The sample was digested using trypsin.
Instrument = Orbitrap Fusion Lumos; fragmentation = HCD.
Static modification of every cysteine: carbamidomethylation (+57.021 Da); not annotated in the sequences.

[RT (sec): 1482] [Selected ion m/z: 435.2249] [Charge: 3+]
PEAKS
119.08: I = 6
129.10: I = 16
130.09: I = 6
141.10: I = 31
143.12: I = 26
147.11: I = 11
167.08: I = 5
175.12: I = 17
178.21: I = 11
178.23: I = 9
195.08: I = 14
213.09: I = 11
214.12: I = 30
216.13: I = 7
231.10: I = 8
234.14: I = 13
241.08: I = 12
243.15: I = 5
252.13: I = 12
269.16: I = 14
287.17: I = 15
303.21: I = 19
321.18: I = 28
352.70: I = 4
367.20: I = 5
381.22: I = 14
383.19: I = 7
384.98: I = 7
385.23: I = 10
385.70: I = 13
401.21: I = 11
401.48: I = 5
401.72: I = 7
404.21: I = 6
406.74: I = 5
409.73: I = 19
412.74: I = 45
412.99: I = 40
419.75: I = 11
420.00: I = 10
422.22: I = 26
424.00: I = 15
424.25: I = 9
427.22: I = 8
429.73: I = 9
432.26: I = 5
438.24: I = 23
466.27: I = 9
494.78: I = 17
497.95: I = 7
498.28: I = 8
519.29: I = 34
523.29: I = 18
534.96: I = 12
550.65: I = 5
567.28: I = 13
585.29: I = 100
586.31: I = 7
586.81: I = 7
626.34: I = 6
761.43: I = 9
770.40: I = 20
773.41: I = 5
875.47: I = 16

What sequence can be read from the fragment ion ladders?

The precursor appears at m/z 435.2249 with charge 3+; its neutral mass is 1302.653 Da.

The y ladder begins at 19.018 (water plus a proton) and is read from the C-terminus:
y1 175.12: +156.10 = R
y2 303.21: +128.09 = K
y3 432.26: +129.05 = E
y4 519.29: +87.03 = S
y? 761.43: +242.14 = a gap consistent with E + L/I, or K + N
y? 875.47: +114.04 = N
Step from the last y ion to MH+: 428.19 = a stretch that the mass alone does not identify

From these steps alone: {428.19}N{242.14}SEKR.

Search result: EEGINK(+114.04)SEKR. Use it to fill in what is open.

Gap 428.19 -> EEGI (428.191)
Gap 242.14 -> K(+114.04) (242.138)
Its calculated mass is 1302.653 Da, and the precursor gives 1302.653.

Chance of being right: 99%
Peak identities:
- 175.12: y1
- 231.10: a2
- 241.08: b2-H2O
- 303.21: y2
- 381.22: y5 2+
- 429.73: y6-NH3 2+
- 432.26: y3
- 438.24: y6 2+
- 494.78: y7 2+
- 519.29: y4
- 523.29: y8 2+
- 761.43: y5
- 875.47: y6